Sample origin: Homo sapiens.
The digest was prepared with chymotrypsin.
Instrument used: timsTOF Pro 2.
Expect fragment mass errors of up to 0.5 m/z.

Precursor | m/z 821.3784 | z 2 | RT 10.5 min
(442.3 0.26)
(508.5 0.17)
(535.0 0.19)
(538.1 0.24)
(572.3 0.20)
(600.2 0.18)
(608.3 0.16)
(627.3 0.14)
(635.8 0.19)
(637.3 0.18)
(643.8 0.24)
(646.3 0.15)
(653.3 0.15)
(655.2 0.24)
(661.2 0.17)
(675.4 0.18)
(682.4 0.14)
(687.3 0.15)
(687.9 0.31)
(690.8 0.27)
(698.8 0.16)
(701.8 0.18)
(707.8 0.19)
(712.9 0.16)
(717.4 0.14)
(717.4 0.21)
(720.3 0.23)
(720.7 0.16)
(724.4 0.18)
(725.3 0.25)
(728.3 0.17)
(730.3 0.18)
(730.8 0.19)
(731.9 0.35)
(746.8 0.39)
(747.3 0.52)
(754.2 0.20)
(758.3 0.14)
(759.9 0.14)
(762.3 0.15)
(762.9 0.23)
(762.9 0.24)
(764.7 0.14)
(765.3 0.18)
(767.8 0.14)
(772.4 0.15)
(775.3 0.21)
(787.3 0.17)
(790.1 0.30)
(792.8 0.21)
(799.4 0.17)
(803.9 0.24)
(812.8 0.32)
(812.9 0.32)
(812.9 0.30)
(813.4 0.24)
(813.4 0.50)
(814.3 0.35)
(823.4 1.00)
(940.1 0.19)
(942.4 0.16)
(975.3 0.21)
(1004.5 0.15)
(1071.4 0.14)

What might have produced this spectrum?
KAEIEEKGSDGAASSY
Posterior probability: 0.99

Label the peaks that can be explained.
y9	814.3
y10	942.4
y11	1071.4
b4	442.3
b6-H2O	682.4
p-H2O 2+	812.8

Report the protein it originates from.
Dynactin subunit 1 (DCTN1, Q14203), residues 343 to 358.

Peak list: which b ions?
b4.

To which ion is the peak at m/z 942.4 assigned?
It is y10 at m/z 942.4: the last 10 residues (KGSDGAASSY), charge 1+.

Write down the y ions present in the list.
y9, y10 and y11.